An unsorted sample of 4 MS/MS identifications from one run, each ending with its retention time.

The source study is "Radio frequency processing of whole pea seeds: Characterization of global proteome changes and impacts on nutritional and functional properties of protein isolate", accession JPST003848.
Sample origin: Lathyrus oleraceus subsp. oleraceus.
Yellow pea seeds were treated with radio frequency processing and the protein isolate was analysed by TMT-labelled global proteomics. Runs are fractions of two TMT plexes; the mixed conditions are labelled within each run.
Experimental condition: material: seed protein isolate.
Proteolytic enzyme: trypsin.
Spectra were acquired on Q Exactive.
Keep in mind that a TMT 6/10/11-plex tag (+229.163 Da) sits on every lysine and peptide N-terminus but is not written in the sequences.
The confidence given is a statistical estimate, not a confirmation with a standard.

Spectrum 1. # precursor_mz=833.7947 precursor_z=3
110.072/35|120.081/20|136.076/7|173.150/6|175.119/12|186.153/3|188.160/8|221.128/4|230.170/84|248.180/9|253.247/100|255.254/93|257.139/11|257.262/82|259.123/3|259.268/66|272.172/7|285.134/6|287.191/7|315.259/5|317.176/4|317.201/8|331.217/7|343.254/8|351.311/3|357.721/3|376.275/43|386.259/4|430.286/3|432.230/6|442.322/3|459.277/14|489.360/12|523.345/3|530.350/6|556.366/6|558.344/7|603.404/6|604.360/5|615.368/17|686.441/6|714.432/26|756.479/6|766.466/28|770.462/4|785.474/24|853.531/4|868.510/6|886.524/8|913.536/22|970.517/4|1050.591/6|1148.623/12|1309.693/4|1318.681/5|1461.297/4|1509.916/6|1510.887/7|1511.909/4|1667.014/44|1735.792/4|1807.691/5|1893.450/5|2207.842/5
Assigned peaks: 376.275 = y1 +K | 489.360 = y2 +L | 603.404 = y3 +N | 766.466 = y4 +Y | 913.536 = y5 +F | 1050.591 = y6 +H | 331.217 = b1 +T | 459.277 = b2 +Q | 558.344 = b3 +V | 615.368 = b4 +G | 714.432 = b5 +V | 785.474 = b6 +A | 886.524 = b7 +T | 1148.623 = b9 +FD | 868.510 = b7-H2O | 1318.681 = b11-H2O | 530.350 = a3 | 686.441 = a5 | 110.072 = Imm-H | 120.081 = Imm-F | 136.076 = Imm-Y | 230.170 = cleaved tag
Top candidate: TQVGVATFDSTIHFYNLK, 99%
Recorded at 68.9 min

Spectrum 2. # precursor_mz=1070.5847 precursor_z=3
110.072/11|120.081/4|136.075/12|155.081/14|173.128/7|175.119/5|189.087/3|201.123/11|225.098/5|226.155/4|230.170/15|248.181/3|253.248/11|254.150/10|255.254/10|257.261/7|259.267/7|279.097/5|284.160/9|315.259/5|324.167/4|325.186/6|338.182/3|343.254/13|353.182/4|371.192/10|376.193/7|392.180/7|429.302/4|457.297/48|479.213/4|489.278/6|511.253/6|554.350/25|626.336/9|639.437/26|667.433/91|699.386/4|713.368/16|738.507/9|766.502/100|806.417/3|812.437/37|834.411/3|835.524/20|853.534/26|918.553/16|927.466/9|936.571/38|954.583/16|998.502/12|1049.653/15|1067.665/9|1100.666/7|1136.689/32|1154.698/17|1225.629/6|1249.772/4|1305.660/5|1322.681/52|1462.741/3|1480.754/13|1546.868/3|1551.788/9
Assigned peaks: 175.119 = y1 +R | 376.193 = y3 +NS | 489.278 = y4 +I | 626.336 = y5 +H | 713.368 = y6 +S | 812.437 = y7 +V | 927.466 = y8 +D | 998.502 = y9 +A | 1225.629 = y12 +GVA | 1322.681 = y13 +P | 1480.754 = y15 +GT | 1551.788 = y16 +A | 343.254 = b1 +L | 457.297 = b2 +N | 554.350 = b3 +P | 667.433 = b4 +L | 766.502 = b5 +V | 853.534 = b6 +S | 954.583 = b7 +T | 1067.665 = b8 +L | 1154.698 = b9 +S | 1305.660 = y13-NH3 | 1462.741 = y15-H2O | 835.524 = b6-H2O | 936.571 = b7-H2O | 1049.653 = b8-H2O | 1136.689 = b9-H2O | 1249.772 = b10-H2O | 315.259 = a1 | 429.302 = a2 | 639.437 = a4 | 738.507 = a5 | 155.081 = internal PG | 173.128 = internal LS-CO | 189.087 = internal ST | 201.123 = internal LS | 225.098 = internal SH | 254.150 = internal PGV | 279.097 = internal YD | 324.167 = internal VSH | 325.186 = internal NPL | 338.182 = internal SHI | 392.180 = internal LYD | 479.213 = internal SLYD | 511.253 = internal PGVAAD | 110.072 = Imm-H | 136.075 = Imm-Y | 230.170 = cleaved tag
Top candidate: LNPLVSTLSLYDIAGTPGVAADVSHINSR, 99%
Recorded at 85.8 min

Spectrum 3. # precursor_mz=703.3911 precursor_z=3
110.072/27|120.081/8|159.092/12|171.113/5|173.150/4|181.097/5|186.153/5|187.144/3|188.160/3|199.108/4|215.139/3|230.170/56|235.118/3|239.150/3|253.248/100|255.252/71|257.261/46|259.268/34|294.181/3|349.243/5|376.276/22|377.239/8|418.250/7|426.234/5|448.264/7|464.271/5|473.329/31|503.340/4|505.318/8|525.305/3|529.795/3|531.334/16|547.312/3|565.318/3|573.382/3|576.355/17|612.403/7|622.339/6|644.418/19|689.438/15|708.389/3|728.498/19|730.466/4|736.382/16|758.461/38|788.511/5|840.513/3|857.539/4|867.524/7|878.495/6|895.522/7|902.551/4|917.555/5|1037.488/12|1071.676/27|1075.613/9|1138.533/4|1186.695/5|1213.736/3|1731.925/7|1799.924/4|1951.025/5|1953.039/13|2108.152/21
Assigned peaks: 376.276 = y1 +K | 473.329 = y2 +P | 728.498 = y4 +VR | 857.539 = y5 +E | 1071.676 = y7 +TL | 1186.695 = y8 +D | 1731.925 = y13 | 377.239 = b1 +F | 464.271 = b2 +S | 565.318 = b3 +T | 622.339 = b4 +G | 736.382 = b5 +N | 1037.488 = b7 +WD | 1138.533 = b8 +T | 612.403 = y3-NH3 | 840.513 = y5-NH3 | 547.312 = b3-H2O | 349.243 = a1 | 708.389 = a5 | 2108.152 = parent | 120.081 = Imm-F | 159.092 = Imm-W | 230.170 = cleaved tag
Top candidate: FSTGNWDTLEVRPK, 99%
Further peaks fit a co-eluting peptide: TSLLNHPTLNVIAEK (3+, m/z 703.42): 418.250 = b2 | 505.318 = y2 | 531.334 = b3 | 576.355 = y3 | 644.418 = b4 | 689.438 = y4 | 758.461 = b5 | 788.511 = y5 | 895.522 = b6 | 902.551 = y6 | 1213.736 = y9
Recorded at 57.6 min

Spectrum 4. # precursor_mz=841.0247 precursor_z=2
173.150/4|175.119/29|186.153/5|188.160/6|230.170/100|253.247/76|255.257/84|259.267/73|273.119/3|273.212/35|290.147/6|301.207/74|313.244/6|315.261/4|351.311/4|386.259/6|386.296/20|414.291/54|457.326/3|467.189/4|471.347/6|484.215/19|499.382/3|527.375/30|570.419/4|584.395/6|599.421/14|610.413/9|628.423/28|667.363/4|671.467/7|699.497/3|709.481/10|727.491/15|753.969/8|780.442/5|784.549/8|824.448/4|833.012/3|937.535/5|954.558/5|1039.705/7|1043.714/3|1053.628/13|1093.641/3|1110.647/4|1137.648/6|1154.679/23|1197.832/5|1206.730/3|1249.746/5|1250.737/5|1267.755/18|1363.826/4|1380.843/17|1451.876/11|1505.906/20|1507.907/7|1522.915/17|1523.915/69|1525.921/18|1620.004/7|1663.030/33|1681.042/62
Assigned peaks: 175.119 = y1 +R | 954.558 = y5 | 1154.679 = y7 +SL | 1267.755 = y8 +I | 1380.843 = y9 +L | 301.207 = b1 +A | 414.291 = b2 +L | 527.375 = b3 +I | 727.491 = b5 +SL | 753.969 = b9²⁺ | 937.535 = y5-NH3 | 1137.648 = y7-NH3 | 1249.746 = y8-H2O | 1250.737 = y8-NH3 | 1363.826 = y9-NH3 | 709.481 = b5-H2O | 273.212 = a1 | 386.296 = a2 | 499.382 = a3 | 699.497 = a5 | 1681.042 = parent | 230.170 = cleaved tag
Top candidate: ALISLFKFQR, 90%
Recorded at 55.9 min